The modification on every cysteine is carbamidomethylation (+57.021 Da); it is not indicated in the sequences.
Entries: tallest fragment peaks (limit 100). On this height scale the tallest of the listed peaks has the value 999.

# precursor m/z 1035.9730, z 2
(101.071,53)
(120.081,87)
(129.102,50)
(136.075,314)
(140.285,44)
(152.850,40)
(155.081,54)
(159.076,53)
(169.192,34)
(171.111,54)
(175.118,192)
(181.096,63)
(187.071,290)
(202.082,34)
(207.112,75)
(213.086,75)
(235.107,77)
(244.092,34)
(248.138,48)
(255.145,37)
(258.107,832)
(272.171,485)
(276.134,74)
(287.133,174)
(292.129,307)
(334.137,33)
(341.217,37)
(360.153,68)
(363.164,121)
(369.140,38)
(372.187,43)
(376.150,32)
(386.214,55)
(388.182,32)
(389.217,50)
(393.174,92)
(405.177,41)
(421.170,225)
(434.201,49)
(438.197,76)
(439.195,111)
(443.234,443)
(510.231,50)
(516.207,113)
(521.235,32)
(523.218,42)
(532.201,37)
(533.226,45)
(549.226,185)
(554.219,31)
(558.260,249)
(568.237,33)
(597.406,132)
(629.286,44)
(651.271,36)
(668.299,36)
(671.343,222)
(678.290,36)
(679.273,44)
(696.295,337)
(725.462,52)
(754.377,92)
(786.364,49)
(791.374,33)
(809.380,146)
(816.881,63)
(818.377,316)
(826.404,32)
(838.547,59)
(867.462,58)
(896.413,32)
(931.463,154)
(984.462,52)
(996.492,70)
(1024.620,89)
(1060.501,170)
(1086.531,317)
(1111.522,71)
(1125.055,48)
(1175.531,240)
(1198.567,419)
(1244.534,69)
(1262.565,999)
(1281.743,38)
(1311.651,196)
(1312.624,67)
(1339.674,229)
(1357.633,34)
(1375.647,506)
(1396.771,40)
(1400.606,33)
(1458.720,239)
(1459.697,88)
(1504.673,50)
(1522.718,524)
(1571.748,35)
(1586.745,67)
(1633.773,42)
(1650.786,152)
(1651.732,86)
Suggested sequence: DAAYQFISDELM[Oxidation]LDGNPR, 0.99
Share of listed intensity explained: 76%
Bonds covered: 16 of 17
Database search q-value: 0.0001
Precursor neutral mass: 2069.931 Da
Order not shown by the fragments: D1-A2
Peak identities:
  175.118 y1
  272.171 y2
  386.214 y3
  443.234 y4
  558.260 y5
  671.343 y6
  818.377 y7
  931.463 y8
  1060.501 y9
  1175.531 y10
  1262.565 y11
  1375.647 y12
  1522.718 y13
  1650.786 y14
  187.071 b2
  258.107 b3
  421.170 b4
  549.226 b5
  696.295 b6
  809.380 b7
  896.413 b8
  1400.606 b12
  255.145 y2-NH3
  754.377 y7-CH4SO
  867.462 y8-CH4SO
  1198.567 y11-CH4SO
  1311.651 y12-CH4SO
  1357.633 y12-H2O
  1458.720 y13-CH4SO
  816.881 y14-H2O++
  532.201 b5-NH3
  678.290 b6-H2O
  679.273 b6-NH3
  791.374 b7-H2O
  159.076 a2
  393.174 a4
  521.235 a5
  668.299 a6
  207.112 int AY-CO
  235.107 int AY
  248.138 int QF-CO
  276.134 int QF
  292.129 int YQ
  363.164 int AYQ
  376.150 int M[Oxidation]LD
  389.217 int QFI
  434.201 int AAYQ
  439.195 int YQF
  510.231 int AYQF
  101.071 imm(Q)
  120.081 imm(F)
  136.075 imm(Y)

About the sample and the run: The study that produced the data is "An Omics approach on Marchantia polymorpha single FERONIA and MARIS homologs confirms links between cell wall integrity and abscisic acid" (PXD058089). Sample: Marchantia polymorpha. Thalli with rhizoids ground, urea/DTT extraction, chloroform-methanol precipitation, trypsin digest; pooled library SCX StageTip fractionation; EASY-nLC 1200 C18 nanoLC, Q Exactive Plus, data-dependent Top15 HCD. Conditions of this sample: run type: fraction series; material: thallus with rhizoids; pooled conditions: Tak-1, Tak-2, Mpfer-1, Mpmri-1; extract: strong cation exchange fractionation; fraction: SCX fraction 6. Protein digestion was performed with trypsin. Spectra were recorded on Q Exactive Plus using HCD fragmentation.